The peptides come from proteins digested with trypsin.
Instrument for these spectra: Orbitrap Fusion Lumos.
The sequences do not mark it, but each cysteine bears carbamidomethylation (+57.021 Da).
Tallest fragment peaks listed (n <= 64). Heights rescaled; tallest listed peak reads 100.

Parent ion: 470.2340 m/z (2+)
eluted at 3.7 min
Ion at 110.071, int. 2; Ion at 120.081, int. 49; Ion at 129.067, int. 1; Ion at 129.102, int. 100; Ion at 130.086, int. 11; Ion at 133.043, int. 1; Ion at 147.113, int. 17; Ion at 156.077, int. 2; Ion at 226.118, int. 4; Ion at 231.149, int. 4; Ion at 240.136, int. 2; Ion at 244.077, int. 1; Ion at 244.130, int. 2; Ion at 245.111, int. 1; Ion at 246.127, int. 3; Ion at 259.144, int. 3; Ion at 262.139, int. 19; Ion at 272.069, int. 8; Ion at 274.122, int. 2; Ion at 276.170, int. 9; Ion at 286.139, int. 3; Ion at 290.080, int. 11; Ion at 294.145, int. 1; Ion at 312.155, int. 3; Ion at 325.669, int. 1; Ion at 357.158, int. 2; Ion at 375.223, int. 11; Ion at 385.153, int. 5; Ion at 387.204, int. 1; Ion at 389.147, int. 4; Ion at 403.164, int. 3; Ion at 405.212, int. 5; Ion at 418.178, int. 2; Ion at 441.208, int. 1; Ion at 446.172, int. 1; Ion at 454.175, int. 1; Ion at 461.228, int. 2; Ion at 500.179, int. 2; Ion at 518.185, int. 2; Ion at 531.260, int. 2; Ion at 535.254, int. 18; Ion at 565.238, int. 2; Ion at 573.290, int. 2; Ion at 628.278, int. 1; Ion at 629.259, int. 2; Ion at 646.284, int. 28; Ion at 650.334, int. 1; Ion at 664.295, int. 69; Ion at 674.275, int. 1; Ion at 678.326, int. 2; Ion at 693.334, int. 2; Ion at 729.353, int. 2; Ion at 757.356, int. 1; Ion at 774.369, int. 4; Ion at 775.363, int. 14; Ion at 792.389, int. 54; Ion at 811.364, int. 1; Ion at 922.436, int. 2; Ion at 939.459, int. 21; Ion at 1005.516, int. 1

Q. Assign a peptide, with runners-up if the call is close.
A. FKECLDK
Posterior probability: 0.99

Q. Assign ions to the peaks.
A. 120.081: immonium F; 129.102: y1-H2O; 130.086: y1-NH3; 133.043: immonium C(cam); 147.113: y1; 244.130: y2-H2O; 245.111: y2-NH3; 259.144: b2-NH3; 262.139: y2; 272.069: internal-EC-H2O; 274.122: b4-H2O 2+; 276.170: b2; 290.080: internal-EC; 375.223: y3; 385.153: internal-ECL-H2O; 387.204: b3-H2O; 389.147: internal-CLD; 403.164: internal-ECL; 405.212: b3; 418.178: internal-KEC; 461.228: p-H2O 2+; 531.260: internal-KECL; 535.254: y4; 565.238: b4; 646.284: y5-H2O; 650.334: a5; 664.295: y5; 678.326: b5; 775.363: y6-NH3; 792.389: y6; 939.459: p